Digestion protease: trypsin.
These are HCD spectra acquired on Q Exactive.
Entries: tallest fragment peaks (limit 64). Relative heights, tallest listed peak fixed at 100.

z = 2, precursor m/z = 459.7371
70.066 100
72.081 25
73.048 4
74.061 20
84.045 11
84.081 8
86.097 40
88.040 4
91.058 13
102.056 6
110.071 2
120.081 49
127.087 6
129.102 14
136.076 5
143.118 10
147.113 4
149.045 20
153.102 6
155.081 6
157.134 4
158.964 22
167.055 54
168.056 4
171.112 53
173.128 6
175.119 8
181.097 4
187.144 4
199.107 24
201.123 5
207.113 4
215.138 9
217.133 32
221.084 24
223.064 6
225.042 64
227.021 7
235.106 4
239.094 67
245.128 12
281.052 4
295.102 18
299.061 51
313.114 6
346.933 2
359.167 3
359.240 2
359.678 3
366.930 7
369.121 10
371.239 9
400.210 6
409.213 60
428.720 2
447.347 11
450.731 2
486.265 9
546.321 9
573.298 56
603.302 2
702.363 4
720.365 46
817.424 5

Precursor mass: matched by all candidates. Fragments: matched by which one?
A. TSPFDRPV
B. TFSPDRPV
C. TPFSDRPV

The answer is C.

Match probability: 99%
Fragment assignments: {"70.066": "Imm-P", "72.081": "Imm-V", "74.061": "a1", "88.040": "Imm-D", "120.081": "Imm-F", "171.112": "a2", "181.097": "b2-H2O", "199.107": "b2", "207.113": "internal FS-CO", "215.138": "y2", "217.133": "internal PF-CO", "235.106": "internal FS", "245.128": "internal PF", "359.167": "internal SDR", "371.239": "y3", "400.210": "y7-H2O^2+", "409.213": "y7^2+", "450.731": "p-H2O^2+", "486.265": "y4", "573.298": "y5", "720.365": "y6", "817.424": "y7"}